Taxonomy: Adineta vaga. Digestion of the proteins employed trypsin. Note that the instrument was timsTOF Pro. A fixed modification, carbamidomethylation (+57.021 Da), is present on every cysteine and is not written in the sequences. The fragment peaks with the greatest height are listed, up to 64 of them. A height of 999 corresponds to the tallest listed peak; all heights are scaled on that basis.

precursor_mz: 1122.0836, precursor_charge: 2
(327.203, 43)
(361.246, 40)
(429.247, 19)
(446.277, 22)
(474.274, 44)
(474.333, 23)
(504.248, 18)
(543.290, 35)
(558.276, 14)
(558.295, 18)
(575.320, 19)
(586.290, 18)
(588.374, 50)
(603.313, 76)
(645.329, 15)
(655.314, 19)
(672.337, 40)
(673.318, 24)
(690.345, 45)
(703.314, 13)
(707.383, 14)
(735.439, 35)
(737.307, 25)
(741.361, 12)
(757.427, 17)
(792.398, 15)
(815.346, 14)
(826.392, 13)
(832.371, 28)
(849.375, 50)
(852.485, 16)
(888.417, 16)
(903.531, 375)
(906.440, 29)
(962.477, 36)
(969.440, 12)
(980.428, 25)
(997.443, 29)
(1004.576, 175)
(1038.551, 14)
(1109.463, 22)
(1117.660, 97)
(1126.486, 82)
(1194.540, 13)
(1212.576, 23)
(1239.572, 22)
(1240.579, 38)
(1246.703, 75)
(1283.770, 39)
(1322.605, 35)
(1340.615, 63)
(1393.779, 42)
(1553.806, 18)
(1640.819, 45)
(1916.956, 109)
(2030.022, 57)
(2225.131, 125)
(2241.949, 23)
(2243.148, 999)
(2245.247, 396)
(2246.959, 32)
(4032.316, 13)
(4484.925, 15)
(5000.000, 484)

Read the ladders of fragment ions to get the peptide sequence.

Neutral mass 2242.153 Da (precursor m/z 1122.0836, 2+).

We read the y series from the C-terminus, starting from water plus a proton (19.018):
y ion 361.246: +342.228 = a gap, left open
y ion 474.333: +113.087 = L/I
y ion 588.374: +114.041 = N
y ion 735.439: +147.065 = F
y ion 903.531: +168.092 = possibly A + P
y ion 1004.576: +101.045 = T
y ion 1117.660: +113.084 = L/I
y ion 1246.703: +129.043 = E
y ion 1393.779: +147.076 = F
y ion 1553.806: +160.027 = C(+57.02)
y ion 1640.819: +87.013 = S
y ion 2030.022: +389.203 = a gap, left open
Beyond the last y ion, up to the whole peptide (MH+): 213.14 = possibly G + R

Start at 1.007 (a proton) and follow the b series from the N-terminus:
b ion 327.203: +326.196 = a gap, left open
b ion 474.274: +147.071 = F
b ion 603.313: +129.039 = E
b ion 690.345: +87.032 = S
b ion 997.443: +307.098 = possibly C(+57.02) + F
b ion 1126.486: +129.043 = E
b ion 1239.572: +113.086 = L/I
b ion 1340.615: +101.043 = T

The complement of y 2030.022 lies 113.06 from b 327.203: L/I

These singly charged ions give only part of the sequence: [213.14]LFESCFELT[168.092]FNL[342.228]. Read L as L or I.

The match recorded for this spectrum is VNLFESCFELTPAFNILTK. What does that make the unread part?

The gap of 213.14 is VN, calculated 213.111.
The gap of 168.092 is PA, calculated 168.090.
The gap of 342.228 is LTK, calculated 342.227.
Total: 2242.134 Da calculated, 2242.153 Da from the precursor.

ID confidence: 99%
Matched peaks: 327.203: b3; 361.246: y3; 446.277: a4; 474.274: b4; 474.333: y4; 504.248: internal-NLFE; 543.290: internal-PAFNI; 575.320: a5; 586.290: b5-NH3; 588.374: y5; 603.313: b5; 672.337: b6-H2O; 673.318: b6-NH3; 690.345: b6; 735.439: y6; 832.371: b7-H2O; 903.531: y8; 997.443: b8; 1004.576: y9; 1109.463: b9-NH3; 1117.660: y10; 1126.486: b9; 1239.572: b10; 1246.703: y11; 1322.605: b11-H2O; 1340.615: b11; 1393.779: y12; 1553.806: y13; 1640.819: y14; 1916.956: y16; 2030.022: y17; 2243.148: prec